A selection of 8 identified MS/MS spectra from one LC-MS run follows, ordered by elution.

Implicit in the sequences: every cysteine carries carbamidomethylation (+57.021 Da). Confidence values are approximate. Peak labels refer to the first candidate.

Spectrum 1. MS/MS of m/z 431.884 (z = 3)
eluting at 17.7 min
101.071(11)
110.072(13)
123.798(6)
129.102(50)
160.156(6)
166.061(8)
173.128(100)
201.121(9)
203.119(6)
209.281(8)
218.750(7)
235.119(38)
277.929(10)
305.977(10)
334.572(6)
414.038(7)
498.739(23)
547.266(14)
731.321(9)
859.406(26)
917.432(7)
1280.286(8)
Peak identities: 731.321 y6, 859.406 y7 +K, 498.739 y8 2+ +H, 547.266 y9 2+ +P, 201.121 b2 +TV, 129.102 y1-H2O, 173.128 a2, 235.119 PH internal, 110.072 imm(H)
Peptide call: TVPHKAECHSK [90%]
Formula: C54H88N18O17S
Calculated mass: 1292.6296 Da
Share of listed intensity explained: 74%
Backbone bonds with an ion: 4 of 10
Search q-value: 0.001
Protein match: Leucine-rich repeat-containing protein 19 (LRRC19, Q9H756)
Neutral mass: 1292.630 Da

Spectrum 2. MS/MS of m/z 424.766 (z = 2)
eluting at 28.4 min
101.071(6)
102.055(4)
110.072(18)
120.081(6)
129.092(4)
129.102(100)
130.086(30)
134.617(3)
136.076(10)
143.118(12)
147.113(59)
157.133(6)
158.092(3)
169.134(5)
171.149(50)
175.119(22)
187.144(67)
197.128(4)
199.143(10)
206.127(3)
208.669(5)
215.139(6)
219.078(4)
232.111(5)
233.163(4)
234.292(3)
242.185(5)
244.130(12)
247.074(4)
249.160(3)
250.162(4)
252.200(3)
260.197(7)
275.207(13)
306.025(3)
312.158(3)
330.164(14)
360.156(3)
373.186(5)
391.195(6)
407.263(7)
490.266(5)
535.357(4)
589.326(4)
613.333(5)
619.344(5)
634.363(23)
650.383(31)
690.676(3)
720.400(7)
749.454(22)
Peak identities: 147.113 y1 +K, 260.197 y2 +I, 407.263 y3 +F, 535.357 y4 +K, 650.383 y5 +D, 749.454 y6 +V, 199.143 b2 +VV, 589.326 b5 +DKF, 129.102 y1-H2O, 130.086 y1-NH3, 242.185 y2-H2O, 171.149 a2, 391.195 DKF internal, 490.266 VDKF internal, 120.081 imm(F)
Peptide call: VVDKFIK [99%]
Formula: C41H69N9O10
Calculated mass: 847.5167 Da
Share of listed intensity explained: 53%
Backbone bonds with an ion: 6 of 6
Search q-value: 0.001
Protein match: Conserved oligomeric Golgi complex subunit 4 (COG4, Q9H9E3)
Neutral mass: 847.517 Da

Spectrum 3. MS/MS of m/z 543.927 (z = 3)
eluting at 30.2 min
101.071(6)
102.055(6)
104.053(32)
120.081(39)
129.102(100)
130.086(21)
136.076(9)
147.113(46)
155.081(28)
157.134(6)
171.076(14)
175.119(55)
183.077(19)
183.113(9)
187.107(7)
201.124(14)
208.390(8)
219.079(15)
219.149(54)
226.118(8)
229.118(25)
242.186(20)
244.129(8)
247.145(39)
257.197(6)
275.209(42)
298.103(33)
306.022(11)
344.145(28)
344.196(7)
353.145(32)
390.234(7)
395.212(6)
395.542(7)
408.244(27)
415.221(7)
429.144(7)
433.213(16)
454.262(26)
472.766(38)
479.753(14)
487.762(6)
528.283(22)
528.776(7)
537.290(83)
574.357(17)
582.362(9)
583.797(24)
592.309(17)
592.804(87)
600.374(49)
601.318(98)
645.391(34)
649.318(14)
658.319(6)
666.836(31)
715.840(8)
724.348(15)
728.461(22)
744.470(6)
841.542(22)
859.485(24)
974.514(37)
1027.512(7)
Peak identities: 175.119 y1 +R, 344.196 y5 2+, 408.244 y6 2+ +K, 472.766 y7 2+ +E, 537.290 y8 2+ +E, 601.318 y9 2+ +Q, 666.836 y10 2+ +M, 724.348 y11 2+ +D, 183.077 b2 +(-17.03)-QA, 298.103 b3 +D, 429.144 b4 +M, 528.283 y8-H2O 2+, 528.776 y8-NH3 2+, 592.309 y9-H2O 2+, 592.804 y9-NH3 2+, 658.319 y10-NH3 2+, 715.840 y11-NH3 2+, 155.081 a2, 101.071 imm(Q), 102.055 imm(E), 104.053 imm(M)
Peptide call: (-17.03)-QADMQEEKNRIER [99%]
Formula: C65H108N22O25S
Calculated mass: 1628.7577 Da
Share of listed intensity explained: 41%
Backbone bonds with an ion: 8 of 12
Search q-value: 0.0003
Protein match: Puromycin-sensitive aminopeptidase (NPEPPS, P55786)
Neutral mass: 1628.759 Da
Likely interfering peptide: IDDVAALDKK, 2+, precursor 544.30. Ions: 147.113 y1, 229.118 b2, 275.209 y2, 344.145 b3, 390.234 y3, 574.357 y5, 645.391 y6, 859.485 y8, 974.514 y9

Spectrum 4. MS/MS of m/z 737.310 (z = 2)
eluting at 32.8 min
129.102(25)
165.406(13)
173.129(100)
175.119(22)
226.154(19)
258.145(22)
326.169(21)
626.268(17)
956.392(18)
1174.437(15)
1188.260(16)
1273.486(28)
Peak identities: 175.119 y1 +R, 626.268 y4 +CYQ, 956.392 y7 +NSE, 1273.486 y10 +GME, 258.145 b3 +SIG, 173.129 a2
Peptide call: SIGMENSECYQR [90%]
Formula: C58H92N18O23S2
Calculated mass: 1472.6024 Da
Share of listed intensity explained: 65%
Backbone bonds with an ion: 5 of 11
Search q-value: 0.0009
Protein match: Major facilitator superfamily domain-containing protein 4A (MFSD4A, Q8N468)
Neutral mass: 1472.605 Da

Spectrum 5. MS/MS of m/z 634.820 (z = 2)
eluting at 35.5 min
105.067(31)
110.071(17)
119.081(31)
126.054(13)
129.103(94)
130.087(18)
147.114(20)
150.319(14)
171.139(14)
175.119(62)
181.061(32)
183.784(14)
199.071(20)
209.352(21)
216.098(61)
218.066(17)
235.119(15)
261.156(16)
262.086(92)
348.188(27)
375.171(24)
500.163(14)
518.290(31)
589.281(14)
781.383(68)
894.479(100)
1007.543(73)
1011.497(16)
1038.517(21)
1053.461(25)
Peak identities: 175.119 y1 +R, 781.383 y6, 894.479 y7 +L, 1007.543 y8 +I, 262.086 b2 +TC, 375.171 b3 +I
Peptide call: TCILFESKDR [90%]
Formula: C54H89N15O18S
Calculated mass: 1267.6231 Da
Share of listed intensity explained: 41%
Backbone bonds with an ion: 4 of 9
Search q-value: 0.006
Protein match: E3 ubiquitin-protein ligase DTX3L (DTX3L, Q8TDB6)
Neutral mass: 1267.625 Da

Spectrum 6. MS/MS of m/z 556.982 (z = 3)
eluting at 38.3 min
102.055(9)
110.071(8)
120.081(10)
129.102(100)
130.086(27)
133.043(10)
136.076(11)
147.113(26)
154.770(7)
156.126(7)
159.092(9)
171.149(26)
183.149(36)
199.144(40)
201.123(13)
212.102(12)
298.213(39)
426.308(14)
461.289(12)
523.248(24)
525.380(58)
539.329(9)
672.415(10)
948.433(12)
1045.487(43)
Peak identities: 147.113 y1 +K, 461.289 y3 +WK, 948.433 y7, 1045.487 y8 +P, 523.248 y8 2+, 426.308 b4, 525.380 b5 +V, 129.102 y1-H2O, 130.086 y1-NH3, 298.213 VVV internal, 102.055 imm(E), 159.092 imm(W)
Peptide call: KVVVVVPNEEDWKK [90%]
Formula: C77H125N19O22
Calculated mass: 1667.9247 Da
Share of listed intensity explained: 65%
Backbone bonds with an ion: 6 of 13
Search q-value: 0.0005
Protein match: Heterogeneous nuclear ribonucleoprotein U-like protein 2 (HNRNPUL2, Q1KMD3)
Neutral mass: 1667.924 Da

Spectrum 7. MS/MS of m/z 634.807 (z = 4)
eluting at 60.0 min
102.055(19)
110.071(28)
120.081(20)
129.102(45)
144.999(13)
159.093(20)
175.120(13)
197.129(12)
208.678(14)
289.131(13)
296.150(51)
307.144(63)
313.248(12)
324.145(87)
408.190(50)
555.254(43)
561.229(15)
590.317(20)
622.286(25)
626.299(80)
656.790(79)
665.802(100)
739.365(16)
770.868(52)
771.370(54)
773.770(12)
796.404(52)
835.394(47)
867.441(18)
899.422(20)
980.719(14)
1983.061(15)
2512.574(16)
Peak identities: 307.144 y2 +CK, 408.190 y3 +T, 555.254 y4 +F, 626.299 y5 +A, 796.404 y7 +GL, 867.441 y8 +A, 324.145 b2 +HW, 622.286 b10 2+, 665.802 b11 2+ +S, 770.868 b13 2+ +PL, 835.394 b14 2+ +E, 899.422 b16 2+ +AG, 129.102 y1-H2O, 289.131 y2-H2O, 656.790 b11-H2O 2+, 296.150 a2, 102.055 imm(E), 110.071 imm(H), 120.081 imm(F), 159.093 imm(W), 771.370 b13 2+ iso1
Peptide call: HWHADLRPDDSPLEAGLAFTCK [99%]
Formula: C112H166N32O34S
Calculated mass: 2535.1965 Da
Share of listed intensity explained: 85%
Backbone bonds with an ion: 11 of 21
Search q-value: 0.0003
Protein match: Sarcosine dehydrogenase, mitochondrial (SARDH, Q9UL12)
Neutral mass: 2535.199 Da

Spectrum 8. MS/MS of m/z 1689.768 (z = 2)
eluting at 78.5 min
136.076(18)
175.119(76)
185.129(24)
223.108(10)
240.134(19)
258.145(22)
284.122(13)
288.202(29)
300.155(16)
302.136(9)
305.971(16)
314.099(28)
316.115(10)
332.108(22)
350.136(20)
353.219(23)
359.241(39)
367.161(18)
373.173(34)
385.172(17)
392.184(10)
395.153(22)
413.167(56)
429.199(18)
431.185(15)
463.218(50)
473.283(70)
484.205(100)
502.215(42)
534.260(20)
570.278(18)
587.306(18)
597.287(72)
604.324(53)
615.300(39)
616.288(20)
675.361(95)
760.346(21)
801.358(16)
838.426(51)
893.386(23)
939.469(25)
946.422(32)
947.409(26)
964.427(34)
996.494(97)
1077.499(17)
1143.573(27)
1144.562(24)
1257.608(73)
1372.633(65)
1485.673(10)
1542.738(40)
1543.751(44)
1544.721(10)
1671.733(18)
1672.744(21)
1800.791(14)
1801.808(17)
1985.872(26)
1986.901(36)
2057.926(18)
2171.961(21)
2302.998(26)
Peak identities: 175.119 y1 +R, 288.202 y2 +L, 359.241 y3 +A, 473.283 y4 +N, 604.324 y5 +M, 675.361 y6 +A, 838.426 y7 +Y, 939.469 y8 +T, 996.494 y9 +G, 1143.573 y10 +F, 1257.608 y11 +N, 1372.633 y12 +D, 1542.738 y14 +GI, 332.108 b3 +EDS, 502.215 b5 +VA, 615.300 b6 +L, 893.386 b8 +YD, 964.427 b9 +A, 1077.499 b10 +I, 587.306 y5-NH3, 314.099 b3-H2O, 413.167 b4-H2O, 484.205 b5-H2O, 597.287 b6-H2O, 760.346 b7-H2O, 946.422 b9-H2O, 185.129 AL internal, 240.134 SVA-H2O internal, 258.145 SVA internal, 284.122 DSV-H2O internal, 300.155 DAI internal, 302.136 DSV internal, 316.115 EEG internal, 350.136 YDA internal, 373.173 DSVA internal, 392.184 LYD internal, 429.199 EEGI internal, 463.218 ALYD internal, 136.076 imm(Y), 1543.751 y14 iso1
Peptide call: EDSVALYDAIMNAGQEEGIDNFGTYAMNALR [99%]
Formula: C144H220N38O52S2
Calculated mass: 3377.5180 Da
Share of listed intensity explained: 77%
Backbone bonds with an ion: 19 of 30
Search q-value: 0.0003
Protein match: Dimethylglycine dehydrogenase, mitochondrial (DMGDH, Q9UI17)
Neutral mass: 3377.521 Da

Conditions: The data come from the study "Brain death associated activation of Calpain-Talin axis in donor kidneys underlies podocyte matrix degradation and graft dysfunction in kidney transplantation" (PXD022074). The sample is from Homo sapiens. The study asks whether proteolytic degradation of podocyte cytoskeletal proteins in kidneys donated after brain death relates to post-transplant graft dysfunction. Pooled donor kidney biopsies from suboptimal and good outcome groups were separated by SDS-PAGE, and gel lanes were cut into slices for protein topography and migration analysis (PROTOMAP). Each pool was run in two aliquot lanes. Protease for the digest: trypsin. Run on Q Exactive HF.